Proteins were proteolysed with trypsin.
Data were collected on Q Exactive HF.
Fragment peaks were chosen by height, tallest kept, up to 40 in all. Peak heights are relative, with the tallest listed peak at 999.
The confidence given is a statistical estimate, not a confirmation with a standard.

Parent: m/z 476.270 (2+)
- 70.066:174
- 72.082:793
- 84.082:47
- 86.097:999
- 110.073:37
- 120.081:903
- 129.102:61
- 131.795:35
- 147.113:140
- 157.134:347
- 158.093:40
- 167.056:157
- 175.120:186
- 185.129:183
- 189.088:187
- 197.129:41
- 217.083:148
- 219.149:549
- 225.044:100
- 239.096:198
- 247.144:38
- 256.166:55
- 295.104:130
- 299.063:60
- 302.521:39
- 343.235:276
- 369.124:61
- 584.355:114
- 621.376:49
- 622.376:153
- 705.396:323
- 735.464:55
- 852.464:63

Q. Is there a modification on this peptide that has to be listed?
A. No, nothing to report.

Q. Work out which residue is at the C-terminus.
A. Lysine (K).

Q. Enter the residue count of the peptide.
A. The peptide is 9 residues long.

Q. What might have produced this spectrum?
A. VFGASFPVK (confidence 98%)

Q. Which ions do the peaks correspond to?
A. imm F 120.08 | imm V 72.08 | a2 219.15 | y7 705.40 | y3 343.24 | imm P 70.07 | y1 147.11 | y8 852.46 | y1-18 129.10 | imm K-17 84.08 | internal PV 197.13 | b2 247.14

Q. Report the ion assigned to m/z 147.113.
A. The signal at m/z 147.113 is annotated y1: the last residue (K), charge 1+.

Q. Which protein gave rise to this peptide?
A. DUF262 domain-containing protein (PWF71_07480, A0AAJ5VE26, Microbacterium maritypicum), residues 483 to 491; the same sequence is also encoded elsewhere (other genes: 3).

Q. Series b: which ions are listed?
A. b2.

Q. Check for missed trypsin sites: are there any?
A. Count: 0.